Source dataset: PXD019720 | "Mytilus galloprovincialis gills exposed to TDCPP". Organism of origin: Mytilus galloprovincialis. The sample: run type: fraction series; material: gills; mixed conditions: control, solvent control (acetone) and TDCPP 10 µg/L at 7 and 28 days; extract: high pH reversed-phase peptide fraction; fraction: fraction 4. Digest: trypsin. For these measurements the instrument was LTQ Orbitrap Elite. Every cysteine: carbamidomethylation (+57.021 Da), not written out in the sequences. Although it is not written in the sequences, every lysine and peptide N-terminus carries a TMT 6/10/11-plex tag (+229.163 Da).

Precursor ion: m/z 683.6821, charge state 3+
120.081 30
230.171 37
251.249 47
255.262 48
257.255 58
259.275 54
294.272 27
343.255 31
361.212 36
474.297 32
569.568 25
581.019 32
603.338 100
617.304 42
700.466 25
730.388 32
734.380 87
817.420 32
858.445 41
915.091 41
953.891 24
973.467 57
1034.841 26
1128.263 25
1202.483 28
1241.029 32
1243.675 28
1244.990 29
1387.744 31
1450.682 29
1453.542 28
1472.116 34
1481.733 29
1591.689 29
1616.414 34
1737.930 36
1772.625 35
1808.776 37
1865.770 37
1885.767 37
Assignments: y5 617.30, y6 730.39, y7 858.45, y8 973.47, b1 361.21, b2 474.30, b3 603.34, b4 734.38, b5-H2O 817.42, cleaved tag 230.17
Suggested sequence: MIEMTQLDQLQEANR
Probability: 99%
Other candidates: none in contention
Modified residues: only the fixed ones
Explained intensity: 33%
Backbone bonds with an ion: 8 of 14
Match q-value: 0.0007